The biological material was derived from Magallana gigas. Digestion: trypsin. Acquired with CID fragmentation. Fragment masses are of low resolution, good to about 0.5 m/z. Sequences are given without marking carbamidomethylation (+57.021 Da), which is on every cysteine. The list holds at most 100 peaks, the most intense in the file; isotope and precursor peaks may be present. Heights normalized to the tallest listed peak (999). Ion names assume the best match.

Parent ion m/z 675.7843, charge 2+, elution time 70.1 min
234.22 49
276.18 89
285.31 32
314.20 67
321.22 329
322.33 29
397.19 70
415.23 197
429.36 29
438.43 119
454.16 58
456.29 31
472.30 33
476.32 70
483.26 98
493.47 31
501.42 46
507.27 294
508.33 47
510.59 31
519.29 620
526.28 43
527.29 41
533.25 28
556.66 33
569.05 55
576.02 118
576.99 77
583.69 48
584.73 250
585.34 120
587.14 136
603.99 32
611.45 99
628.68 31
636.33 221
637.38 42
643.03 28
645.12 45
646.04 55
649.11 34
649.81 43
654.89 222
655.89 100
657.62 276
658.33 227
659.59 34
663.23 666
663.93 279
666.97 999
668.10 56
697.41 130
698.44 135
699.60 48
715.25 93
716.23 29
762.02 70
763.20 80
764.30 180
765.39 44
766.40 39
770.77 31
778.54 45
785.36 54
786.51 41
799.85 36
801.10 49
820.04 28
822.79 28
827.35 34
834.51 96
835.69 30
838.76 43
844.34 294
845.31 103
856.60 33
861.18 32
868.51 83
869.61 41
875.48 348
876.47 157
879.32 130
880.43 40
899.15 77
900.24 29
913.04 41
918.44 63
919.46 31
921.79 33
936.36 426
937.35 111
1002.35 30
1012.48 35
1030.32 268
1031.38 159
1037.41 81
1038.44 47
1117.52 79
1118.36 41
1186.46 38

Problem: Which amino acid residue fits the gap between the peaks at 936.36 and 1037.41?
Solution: Peak-to-peak difference 101.05; matches threonine (T), residue mass 101.05.

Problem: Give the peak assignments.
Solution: 234.22 y2; 314.20 b3; 321.22 y3; 397.19 b4-H2O; 415.23 b4; 454.16 b5-H2O; 472.30 b5; 507.27 y4; 508.33 y4 iso1; 519.29 y9++; 584.73 y10++; 587.14 b6; 636.33 y5; 637.38 y5 iso1; 666.97 p-H2O++; 715.25 b7; 716.23 b7 iso1; 764.30 y6; 765.39 y6 iso1; 827.35 b8-NH3; 844.34 b8; 845.31 b8 iso1; 879.32 y7; 880.43 y7 iso1; 918.44 y8-H2O; 936.36 y8; 937.35 y8 iso1; 1002.35 a9; 1030.32 b9; 1031.38 b9 iso1; 1037.41 y9; 1038.44 y9 iso1; 1117.52 b10; 1118.36 b10 iso1; 1186.46 b11-H2O

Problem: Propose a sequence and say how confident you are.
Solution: [Gln->pyro-Glu]-QAMTGDQEWSSK
Probability correct: 99%

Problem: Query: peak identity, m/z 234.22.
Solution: That peak, m/z 234.22, is y2: the last 2 residues (SK), charge 1+.

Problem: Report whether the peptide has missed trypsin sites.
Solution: The peptide contains none.

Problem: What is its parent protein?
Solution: NIPSNAP domain-containing protein (A0A8W8MUR6), residues 96 to 107 (not unique: other genes encoding it, 2).